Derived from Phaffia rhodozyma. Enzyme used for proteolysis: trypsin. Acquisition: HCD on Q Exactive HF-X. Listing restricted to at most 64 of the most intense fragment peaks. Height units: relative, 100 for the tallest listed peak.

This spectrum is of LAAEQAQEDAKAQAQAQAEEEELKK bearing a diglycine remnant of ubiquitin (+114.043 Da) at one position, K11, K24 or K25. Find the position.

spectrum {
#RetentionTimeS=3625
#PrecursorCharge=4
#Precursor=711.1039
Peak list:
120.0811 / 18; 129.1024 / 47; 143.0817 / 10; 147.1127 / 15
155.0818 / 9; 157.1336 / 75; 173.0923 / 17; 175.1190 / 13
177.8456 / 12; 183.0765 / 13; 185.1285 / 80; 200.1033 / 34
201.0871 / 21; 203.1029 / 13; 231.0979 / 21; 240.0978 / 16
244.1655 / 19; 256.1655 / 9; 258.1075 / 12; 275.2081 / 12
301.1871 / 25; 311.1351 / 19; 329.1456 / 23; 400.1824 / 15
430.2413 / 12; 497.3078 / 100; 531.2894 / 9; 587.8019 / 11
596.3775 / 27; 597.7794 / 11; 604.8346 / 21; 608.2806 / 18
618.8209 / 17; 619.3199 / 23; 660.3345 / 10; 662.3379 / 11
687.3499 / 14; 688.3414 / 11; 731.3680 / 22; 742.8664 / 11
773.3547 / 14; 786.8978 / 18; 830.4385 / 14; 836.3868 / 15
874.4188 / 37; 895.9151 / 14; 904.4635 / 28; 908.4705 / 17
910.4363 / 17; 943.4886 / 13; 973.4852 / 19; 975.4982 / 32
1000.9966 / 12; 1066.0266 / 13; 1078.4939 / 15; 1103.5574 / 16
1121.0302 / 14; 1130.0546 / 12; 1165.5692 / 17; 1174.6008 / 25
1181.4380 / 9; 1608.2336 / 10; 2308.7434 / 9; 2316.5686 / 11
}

The modification is located at K11, i.e. LAAEQAQEDAK[+114.0429]AQAQAQAEEEELKK. Judged by y7 at 904.4635, y8 at 975.4982 and y10 at 1174.6008, the fit is to K11 and not to K24. The ions y7 at 904.4635, y8 at 975.4982 and y10 at 1174.6008 fit K11 and not K25.

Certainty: 0.99
Ions assigned: [(129.10, "y1-H2O"), (147.11, "y1"), (157.13, "a2"), (185.13, "b2"), (256.17, "b3"), (275.21, "y2"), (311.14, "internal-AEQ-H2O"), (329.15, "internal-AEQ"), (400.18, "internal-AAEQ"), (587.80, "y10 2+"), (687.35, "y12 2+"), (742.87, "y13-NH3 2+"), (786.90, "y14 2+"), (904.46, "y7"), (943.49, "y16 2+"), (975.50, "y8"), (1001.00, "y17 2+"), (1103.56, "y9"), (1121.03, "y19-NH3 2+"), (1174.60, "y10")]